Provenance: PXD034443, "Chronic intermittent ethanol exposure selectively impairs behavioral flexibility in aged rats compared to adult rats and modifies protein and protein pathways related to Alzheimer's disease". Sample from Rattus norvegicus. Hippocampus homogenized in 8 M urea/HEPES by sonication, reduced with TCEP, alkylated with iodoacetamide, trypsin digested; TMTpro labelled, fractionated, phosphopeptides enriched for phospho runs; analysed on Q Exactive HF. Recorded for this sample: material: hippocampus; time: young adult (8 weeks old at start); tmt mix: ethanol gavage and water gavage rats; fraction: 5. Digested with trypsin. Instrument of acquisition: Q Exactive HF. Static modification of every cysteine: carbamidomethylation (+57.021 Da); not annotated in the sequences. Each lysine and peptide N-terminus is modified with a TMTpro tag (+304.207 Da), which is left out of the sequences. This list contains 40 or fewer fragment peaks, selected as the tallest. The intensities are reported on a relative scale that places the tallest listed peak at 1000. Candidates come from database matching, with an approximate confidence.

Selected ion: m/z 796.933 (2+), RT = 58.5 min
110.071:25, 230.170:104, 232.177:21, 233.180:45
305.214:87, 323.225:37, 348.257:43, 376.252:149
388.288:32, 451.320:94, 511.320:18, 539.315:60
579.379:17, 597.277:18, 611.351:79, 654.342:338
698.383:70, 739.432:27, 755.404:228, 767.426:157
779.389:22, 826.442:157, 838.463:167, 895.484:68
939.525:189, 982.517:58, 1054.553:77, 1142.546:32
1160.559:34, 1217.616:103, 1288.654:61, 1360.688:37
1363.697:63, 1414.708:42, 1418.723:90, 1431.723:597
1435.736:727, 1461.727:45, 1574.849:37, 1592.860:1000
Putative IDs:
#1 AYDLAGSCK (very high, 99%)
Modified residues: only the fixed ones
Formula: C57[13C]14H115N13[15N]4O21S
Monoisotopic mass: 1591.8525 Da
Cleavages seen: 8 of 8
Observed mass: 1591.851 Da
Fragment assignments:
ion	m/z
cleaved tag	305.214
a1+	348.257
b1+	376.252
y1+	451.320
a2+	511.320
b2+	539.315
y2+	611.351
b3+	654.342
y3+	698.383
a4+	739.432
y4+	755.404
b4+	767.426
y5+	826.442
b5+	838.463
b6+	895.484
y6+	939.525
b7+	982.517
y7+	1054.553
b8+	1142.546
y8+	1217.616
precursor+	1592.860